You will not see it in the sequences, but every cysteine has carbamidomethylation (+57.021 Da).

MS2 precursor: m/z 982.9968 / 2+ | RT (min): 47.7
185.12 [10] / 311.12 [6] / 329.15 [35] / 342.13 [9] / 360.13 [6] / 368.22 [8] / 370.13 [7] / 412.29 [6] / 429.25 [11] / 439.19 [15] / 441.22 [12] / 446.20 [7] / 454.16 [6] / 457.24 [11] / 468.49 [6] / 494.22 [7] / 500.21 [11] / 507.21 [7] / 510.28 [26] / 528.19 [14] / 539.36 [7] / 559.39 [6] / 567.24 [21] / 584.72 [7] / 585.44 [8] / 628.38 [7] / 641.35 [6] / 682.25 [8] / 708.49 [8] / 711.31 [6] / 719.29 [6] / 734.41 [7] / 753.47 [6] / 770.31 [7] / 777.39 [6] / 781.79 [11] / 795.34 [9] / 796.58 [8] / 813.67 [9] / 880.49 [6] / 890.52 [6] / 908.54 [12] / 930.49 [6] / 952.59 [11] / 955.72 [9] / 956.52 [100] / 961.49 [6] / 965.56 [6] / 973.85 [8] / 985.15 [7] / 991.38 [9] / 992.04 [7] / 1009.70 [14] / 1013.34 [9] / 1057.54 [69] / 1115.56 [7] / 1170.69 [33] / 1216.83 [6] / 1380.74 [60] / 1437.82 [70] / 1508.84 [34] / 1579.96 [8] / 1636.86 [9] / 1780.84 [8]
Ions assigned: 185.12: y1 or b2; 311.12: b4-H2O; 329.15: b4 or y3; 368.22: b5-H2O; 429.25: a6; 439.19: b6-H2O; 457.24: b6; 500.21: a7; 510.28: b7-H2O; 528.19: b7; 539.36: y5-H2O; 567.24: b8-H2O; 585.44: b8; 682.25: b9; 777.39: b10-H2O; 795.34: b10; 880.49: a11; 890.52: b11-H2O; 908.54: b11; 930.49: y20-H2O(2+); 956.52: y9; 973.85: precursor-H2O(2+); 1009.70: b12; 1057.54: y10; 1170.69: y11; 1380.74: y13; 1437.82: y14; 1508.84: y15; 1579.96: y16; 1636.86: y17 or b18
Proposed sequence: SPSGGAAGPLLTPSQSLDGSR[+10.0083]
Match confidence: 99%
Error: -2.4 ppm
Protein match: BTB/POZ domain-containing protein KCTD12 (KCTD12, Q96CX2)
Position in protein: 185-205
Protein's organism: Homo sapiens
Order taken from the database: S1-G5, P13-R21

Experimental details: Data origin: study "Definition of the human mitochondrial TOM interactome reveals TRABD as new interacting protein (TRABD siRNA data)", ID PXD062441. This sample is of Homo sapiens origin. The study maps the human mitochondrial TOM complex interactome and identifies TRABD as a new interactor. In this dataset, HEK293 cells were treated with TRABD siRNA or non-targeting siRNA, SILAC labelled, and lysates were mixed to measure the effect of TRABD knockdown on the cellular proteome, in four biological replicates with a label switch. Sample conditions: strain: HEK293 Flp-In T-REx; material: whole cell lysate; medium: SILAC DMEM high glucose with 10% dialyzed FBS; time: 72 h after siRNA transfection; silac mix: TRABD siRNA versus non-targeting siRNA. The digest was prepared with trypsin. Recorded with HCD fragmentation (instrument: Orbitrap Ascend). The fragment scans are low resolution (about ±0.5 m/z).